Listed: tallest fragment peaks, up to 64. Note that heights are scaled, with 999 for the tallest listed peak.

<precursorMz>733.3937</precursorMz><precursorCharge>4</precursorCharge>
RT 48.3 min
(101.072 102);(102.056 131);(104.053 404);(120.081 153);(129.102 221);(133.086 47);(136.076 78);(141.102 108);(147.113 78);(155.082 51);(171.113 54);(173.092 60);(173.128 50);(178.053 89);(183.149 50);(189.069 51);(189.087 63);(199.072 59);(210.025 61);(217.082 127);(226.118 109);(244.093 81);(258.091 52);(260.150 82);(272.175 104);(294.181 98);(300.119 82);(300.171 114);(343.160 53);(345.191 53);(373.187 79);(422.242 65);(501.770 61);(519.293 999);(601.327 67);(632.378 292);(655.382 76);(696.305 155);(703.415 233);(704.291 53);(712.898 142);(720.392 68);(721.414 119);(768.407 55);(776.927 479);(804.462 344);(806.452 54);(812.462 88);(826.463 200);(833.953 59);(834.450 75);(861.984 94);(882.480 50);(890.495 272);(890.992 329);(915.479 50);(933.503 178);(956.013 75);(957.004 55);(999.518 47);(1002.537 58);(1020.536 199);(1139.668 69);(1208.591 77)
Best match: LWKDVDRIIGLDQVAGMSETALPGAFK - 99%
Theoretical neutral mass: 2929.5372 Da; Bonds covered: 17 of 26; Species: Homo sapiens; Neutral mass: 2929.546 Da; Order taken from the database: L1-W2, K3-I9, G10-L11, G24-A25
Annotated peaks:
(101.072 102) "imm(Q)";(102.056 131) "imm(E)";(104.053 404) "imm(M)";(120.081 153) "imm(F)";(129.102 221) "y(1)-H2O";(133.086 47) "none";(136.076 78) "none";(141.102 108) "none";(147.113 78) "y(1)";(155.082 51) "PG internal";(171.113 54) "IG internal";(173.092 60) "TA internal";(173.128 50) "none";(178.053 89) "none";(183.149 50) "none";(189.069 51) "GM internal";(189.087 63) "SE-CO internal";(199.072 59) "SE-H2O internal";(210.025 61) "none";(217.082 127) "SE internal";(226.118 109) "PGA internal";(244.093 81) "DQ internal";(258.091 52) "none";(260.150 82) "y(5)(2+)";(272.175 104) "a(2)";(294.181 98) "y(2)";(300.119 82) "none";(300.171 114) "b(2)";(343.160 53) "DQV internal";(345.191 53) "none";(373.187 79) "PGAF internal";(422.242 65) "y(4)";(501.770 61) "y(10)-H2O(2+)";(519.293 999) "y(5)";(601.327 67) "none";(632.378 292) "y(6)";(655.382 76) "b(11)(2+)";(696.305 155) "none";(703.415 233) "y(7)";(704.291 53) "none";(712.898 142) "b(12)(2+)";(720.392 68) "none";(721.414 119) "none";(768.407 55) "none";(776.927 479) "b(13)(2+)";(804.462 344) "y(8)";(806.452 54) "none";(812.462 88) "none";(826.463 200) "b(14)(2+)";(833.953 59) "none";(834.450 75) "none";(861.984 94) "b(15)(2+)";(882.480 50) "none";(890.495 272) "b(16)(2+)";(890.992 329) "b(16)(2+) 13C";(915.479 50) "none";(933.503 178) "y(9)";(956.013 75) "b(17)(2+)";(957.004 55) "none";(999.518 47) "none";(1002.537 58) "none";(1020.536 199) "y(10)";(1139.668 69) "b(9)";(1208.591 77) "y(12)"

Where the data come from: Sample: Homo sapiens. Experimental condition: strain: HUVEC; material: endothelial cell lysate immunoprecipitate; treatment: VEGF; time: 60 min; method: nanoLC-MS/MS Q Exactive, label-free DDA. Precursors were fragmented using HCD.